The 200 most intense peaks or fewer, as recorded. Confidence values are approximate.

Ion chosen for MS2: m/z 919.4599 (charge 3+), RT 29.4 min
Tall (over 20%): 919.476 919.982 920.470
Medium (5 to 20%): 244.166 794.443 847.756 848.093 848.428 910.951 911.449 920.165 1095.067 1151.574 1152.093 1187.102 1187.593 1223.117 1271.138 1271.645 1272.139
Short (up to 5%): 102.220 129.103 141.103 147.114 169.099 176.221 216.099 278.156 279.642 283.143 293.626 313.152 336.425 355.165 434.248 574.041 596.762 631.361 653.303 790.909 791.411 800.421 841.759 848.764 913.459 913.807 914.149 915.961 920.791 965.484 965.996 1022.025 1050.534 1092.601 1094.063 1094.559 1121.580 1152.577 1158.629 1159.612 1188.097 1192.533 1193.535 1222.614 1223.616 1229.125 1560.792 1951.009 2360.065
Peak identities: [(848.093, "y28+++ 13C"), (1271.645, "y28++ 13C"), (848.428, "y28+++ 13C2"), (1187.102, "y26++"), (1271.138, "y28++"), (794.443, "y8"), (1151.574, "y25++"), (847.756, "y28+++"), (1095.067, "y24++ 13C2"), (1223.117, "y27++ 13C"), (244.166, "y2"), (1272.139, "y28++ 13C2"), (1092.601, "y12"), (913.459, "prec-H2O+++"), (1094.559, "y24++ 13C"), (216.099, "b2"), (965.484, "y21++"), (355.165, "int(PAAD)"), (1050.534, "y23++"), (1094.063, "y24++"), (1222.614, "y27++"), (848.764, "y28+++ 13C3"), (129.103, "y1-H2O"), (915.961, "y20++"), (1223.616, "y27++ 13C2"), (147.114, "y1"), (1022.025, "y22++"), (283.143, "int(NPA)"), (313.152, "b3")]
Sequence: TNPAADSGIVTEGGFGPAGGALPEAGPVPK + a sodium ion in place of a proton (+21.982 Da) (site open), tentative
Precursor neutral mass: 2755.358 Da

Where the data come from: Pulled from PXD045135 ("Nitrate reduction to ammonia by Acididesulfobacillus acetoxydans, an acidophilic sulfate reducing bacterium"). Derived from Acididesulfobacillus acetoxydans. The sample: strain: DSM 29876; material: cells; medium: anoxic basal medium with glycerol and yeast extract; time: mid-exponential phase; treatment: sulfate as electron acceptor (20 mM sulfate). The proteins underwent trypsin digestion. MS/MS on Orbitrap Exploris 480, fragmentation by HCD.